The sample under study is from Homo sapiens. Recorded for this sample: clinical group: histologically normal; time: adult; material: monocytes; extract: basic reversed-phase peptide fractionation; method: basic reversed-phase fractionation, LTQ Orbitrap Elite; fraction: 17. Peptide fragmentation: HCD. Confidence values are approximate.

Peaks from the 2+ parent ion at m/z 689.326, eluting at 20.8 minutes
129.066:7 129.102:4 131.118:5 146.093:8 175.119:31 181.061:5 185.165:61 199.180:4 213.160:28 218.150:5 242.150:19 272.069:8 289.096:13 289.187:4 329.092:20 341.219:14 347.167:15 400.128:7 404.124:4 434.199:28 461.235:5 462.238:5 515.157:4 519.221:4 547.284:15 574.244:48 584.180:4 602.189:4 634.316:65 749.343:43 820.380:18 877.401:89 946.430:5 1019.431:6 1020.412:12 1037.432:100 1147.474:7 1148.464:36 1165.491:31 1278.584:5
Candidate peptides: {"VLQC[Carbamidomethyl]GADSLSGDR": "confident"}
Modifications: carbamidomethylation on C4
Protein: Histone deacetylase 2 (HDAC2, Q92769)
Measured neutral mass: 1376.637 Da
Order not fixed by the main ion series: G11-D12
Annotation:
129.066 7 int GA
129.102 4 ?
131.118 5 ?
146.093 8 ?
175.119 31 y1
181.061 5 ?
185.165 61 a2
199.180 4 ?
213.160 28 b2
218.150 5 ?
242.150 19 int LQ
272.069 8 ?
289.096 13 int QC[Carbamidomethyl]
289.187 4 ?
329.092 20 ?
341.219 14 b3
347.167 15 y3
400.128 7 ?
404.124 4 int C[Carbamidomethyl]GAD
434.199 28 y4
461.235 5 ?
462.238 5 ?
515.157 4 ?
519.221 4 y10^2
547.284 15 y5
574.244 48 y11-H2O^2
584.180 4 ?
602.189 4 ?
634.316 65 y6
749.343 43 y7
820.380 18 y8
877.401 89 y9
946.430 5 ?
1019.431 6 ?
1020.412 12 y10-NH3
1037.432 100 y10
1147.474 7 y11-H2O
1148.464 36 y11-NH3
1165.491 31 y11
1278.584 5 y12